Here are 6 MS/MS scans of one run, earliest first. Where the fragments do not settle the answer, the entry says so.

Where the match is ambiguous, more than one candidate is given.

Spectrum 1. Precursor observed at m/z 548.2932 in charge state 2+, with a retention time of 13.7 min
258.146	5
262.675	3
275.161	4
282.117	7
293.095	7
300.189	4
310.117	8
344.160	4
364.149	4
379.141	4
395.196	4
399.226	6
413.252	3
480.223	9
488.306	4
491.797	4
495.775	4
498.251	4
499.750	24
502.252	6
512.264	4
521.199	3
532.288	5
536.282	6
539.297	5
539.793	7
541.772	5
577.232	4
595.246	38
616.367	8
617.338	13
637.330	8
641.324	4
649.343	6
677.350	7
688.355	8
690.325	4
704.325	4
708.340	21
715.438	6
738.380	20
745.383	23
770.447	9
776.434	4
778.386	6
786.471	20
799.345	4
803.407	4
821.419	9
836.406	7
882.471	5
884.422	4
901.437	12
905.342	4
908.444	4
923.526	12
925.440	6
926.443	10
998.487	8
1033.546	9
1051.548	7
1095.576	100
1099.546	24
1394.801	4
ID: [+57.0215]-DHAVDLIQK
ID confidence: 50%
Close rivals: D[+57.0215]HAVDLIQK 20%; DH[+57.0215]AVDLIQK 20%
Ion assignments (best match): y2-NH3+ 258.146; a2+ 282.117; b2+ 310.117; AVDL internal 399.226; b4+ 480.223; parent-H2O++ 539.297; b5-H2O+ 577.232; b5+ 595.246; y5+ 616.367; b6-H2O+ 690.325; b6+ 708.340; y6+ 715.438; y7+ 786.471; b7-H2O+ 803.407; b7+ 821.419; y8+ 923.526

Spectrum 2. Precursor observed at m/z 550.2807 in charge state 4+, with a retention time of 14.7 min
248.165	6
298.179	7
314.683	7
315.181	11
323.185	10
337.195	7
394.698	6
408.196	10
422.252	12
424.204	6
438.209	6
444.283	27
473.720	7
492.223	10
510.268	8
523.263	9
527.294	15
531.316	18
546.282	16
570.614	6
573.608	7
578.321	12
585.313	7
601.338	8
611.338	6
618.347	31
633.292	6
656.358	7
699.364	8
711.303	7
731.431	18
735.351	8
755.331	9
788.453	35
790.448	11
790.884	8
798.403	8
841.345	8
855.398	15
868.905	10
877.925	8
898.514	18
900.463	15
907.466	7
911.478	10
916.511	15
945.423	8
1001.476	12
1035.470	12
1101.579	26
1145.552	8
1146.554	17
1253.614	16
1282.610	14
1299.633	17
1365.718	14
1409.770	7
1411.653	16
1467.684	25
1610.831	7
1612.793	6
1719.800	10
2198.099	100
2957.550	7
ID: [+57.0215]-HKVYAC[+57.0215]EVTHQGLSSPVTK
ID confidence: 45%
Close rivals: H[+57.0215]KVYAC[+57.0215]EVTHQGLSSPVTK 15%; HK[+57.0215]VYAC[+57.0215]EVTHQGLSSPVTK 15%
Ion assignments (best match): y2+ 248.165; PVT internal 298.179; b2+ 323.185; b3+ 422.252; y4+ 444.283; y10++ 527.294; y5+ 531.316; b4+ 585.313; y6+ 618.347; b10-NH3++ 633.292; b5+ 656.358; y7+ 731.431; y8+ 788.453; b13++ 790.884; y15-H2O++ 798.403; b15-H2O++ 868.905; b15++ 877.925; y9-H2O+ 898.514; y9+ 916.511; b7+ 945.423; b9+ 1145.552; b10+ 1282.610; y13-NH3+ 1365.718; b12+ 1467.684; parent+ 2198.099

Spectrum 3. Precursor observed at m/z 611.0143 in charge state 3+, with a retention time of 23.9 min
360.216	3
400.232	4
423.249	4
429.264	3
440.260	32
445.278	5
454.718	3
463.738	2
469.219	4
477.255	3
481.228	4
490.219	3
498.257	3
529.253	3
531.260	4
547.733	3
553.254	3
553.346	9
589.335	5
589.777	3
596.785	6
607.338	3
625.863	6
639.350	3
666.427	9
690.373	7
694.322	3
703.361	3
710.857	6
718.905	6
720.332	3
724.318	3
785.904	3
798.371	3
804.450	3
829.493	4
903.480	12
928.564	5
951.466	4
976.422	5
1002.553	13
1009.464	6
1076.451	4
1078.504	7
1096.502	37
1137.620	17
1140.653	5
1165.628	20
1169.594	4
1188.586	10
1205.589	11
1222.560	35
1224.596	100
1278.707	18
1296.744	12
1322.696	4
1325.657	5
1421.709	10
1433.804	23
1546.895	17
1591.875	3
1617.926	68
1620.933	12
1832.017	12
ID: [+57.0215]-GVALHRPDVYLLPPAR
ID confidence: 50%
Close rivals: GVALH[+57.0215]RPDVYLLPPAR 5%
Ion assignments (best match): y4+ 440.260; y5+ 553.346; y6+ 666.427; y7+ 829.493; b8+ 903.480; y8+ 928.564; b9+ 1002.553; a10+ 1137.620; y10+ 1140.653; b10+ 1165.628; b11+ 1278.707; y11+ 1296.744; y12+ 1433.804; y13+ 1546.895; y14+ 1617.926

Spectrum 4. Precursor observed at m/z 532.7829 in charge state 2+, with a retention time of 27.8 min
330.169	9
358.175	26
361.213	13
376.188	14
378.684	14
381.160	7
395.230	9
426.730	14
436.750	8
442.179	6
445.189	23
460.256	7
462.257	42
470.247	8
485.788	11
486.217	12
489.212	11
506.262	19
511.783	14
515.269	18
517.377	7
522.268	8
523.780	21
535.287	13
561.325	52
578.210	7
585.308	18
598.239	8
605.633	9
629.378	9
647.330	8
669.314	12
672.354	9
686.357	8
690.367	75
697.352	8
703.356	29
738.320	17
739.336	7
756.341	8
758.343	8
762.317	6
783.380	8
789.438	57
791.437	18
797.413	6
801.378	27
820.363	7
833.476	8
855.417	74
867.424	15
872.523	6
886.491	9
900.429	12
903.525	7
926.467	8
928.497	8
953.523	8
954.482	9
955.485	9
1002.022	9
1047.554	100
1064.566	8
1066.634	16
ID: QFVEVTDVK
ID confidence: 99%
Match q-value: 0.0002
Ion assignments: EVT internal 330.169; b3-NH3+ 358.175; y3+ 361.213; FVE internal 376.188; y4+ 462.257; parent-H2O++ 523.780; y5+ 561.325; b5-H2O+ 585.308; y6-H2O+ 672.354; b6-H2O+ 686.357; y6+ 690.367; y7+ 789.438; b7-H2O+ 801.378; parent+ 1064.566

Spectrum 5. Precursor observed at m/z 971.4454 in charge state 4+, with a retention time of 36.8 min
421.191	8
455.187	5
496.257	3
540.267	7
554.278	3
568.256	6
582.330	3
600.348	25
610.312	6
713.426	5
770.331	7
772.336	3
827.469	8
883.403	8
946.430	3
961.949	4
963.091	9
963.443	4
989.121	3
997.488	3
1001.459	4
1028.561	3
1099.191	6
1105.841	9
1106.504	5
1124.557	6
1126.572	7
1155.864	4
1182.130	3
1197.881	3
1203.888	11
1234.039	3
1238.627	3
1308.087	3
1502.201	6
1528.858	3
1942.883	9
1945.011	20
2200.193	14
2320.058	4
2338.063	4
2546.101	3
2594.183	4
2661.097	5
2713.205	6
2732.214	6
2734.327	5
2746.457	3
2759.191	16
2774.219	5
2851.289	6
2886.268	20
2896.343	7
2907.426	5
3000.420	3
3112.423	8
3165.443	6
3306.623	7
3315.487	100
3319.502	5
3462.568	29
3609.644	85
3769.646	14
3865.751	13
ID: LC[+57.0215]FFPFVEN[-17.0265]GHSESSGQTHLEGDTVQIIC[+57.0215]NTGYR
ID confidence: 20%
Close rivals: LC[+57.0215]FFPFVENGHSESSGQ[-17.0265]THLEGDTVQIIC[+57.0215]NTGYR 15%
Ion assignments (best match): b3+ 421.191; y4+ 496.257; a4+ 540.267; b4+ 568.256; y6+ 770.331; y7+ 883.403; b26+++ 963.091; y30+++ 1105.841; y9+ 1124.557; y32+++ 1203.888; b25+ 2759.191; y30+ 3315.487; y31+ 3462.568; y32+ 3609.644; y33+ 3769.646

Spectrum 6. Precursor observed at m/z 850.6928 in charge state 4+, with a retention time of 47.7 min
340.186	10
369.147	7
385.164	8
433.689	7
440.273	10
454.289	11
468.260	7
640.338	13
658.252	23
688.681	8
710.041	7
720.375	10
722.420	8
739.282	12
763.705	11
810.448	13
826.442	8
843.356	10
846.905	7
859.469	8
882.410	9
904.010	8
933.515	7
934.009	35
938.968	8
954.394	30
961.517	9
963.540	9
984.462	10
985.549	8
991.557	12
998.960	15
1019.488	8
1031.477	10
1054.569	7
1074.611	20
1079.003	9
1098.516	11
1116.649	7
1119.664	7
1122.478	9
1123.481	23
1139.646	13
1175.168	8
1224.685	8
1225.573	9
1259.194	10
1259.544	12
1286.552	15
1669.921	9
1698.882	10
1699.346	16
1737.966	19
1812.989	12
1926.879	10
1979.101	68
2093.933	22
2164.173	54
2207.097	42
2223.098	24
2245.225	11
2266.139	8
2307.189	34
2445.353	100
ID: NPSDPM[+15.9949]PQAPALWIETTAYALLHLLLH[+57.0215]EGK
ID confidence: 20%
Close rivals: NPSDPM[+15.9949]PQAPALWIETTAYALLHLLLHE[+57.0215]GK 10%; NP[+15.9949]SDPMPQAPALWIETTAYALLHLLLH[+57.0215]EGK 5%
Ion assignments (best match): y5+ 640.338; b6+ 658.252; y16++ 933.515; b9+ 954.394; y8-H2O+ 985.549; y9+ 1116.649; b11+ 1122.478; y19++ 1139.646; y20++ 1175.168; y22++ 1259.194; y17+ 1979.101

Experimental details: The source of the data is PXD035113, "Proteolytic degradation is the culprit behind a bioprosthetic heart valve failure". Sample: Homo sapiens. Peptides were produced with trypsin as the protease. The data come from maXis.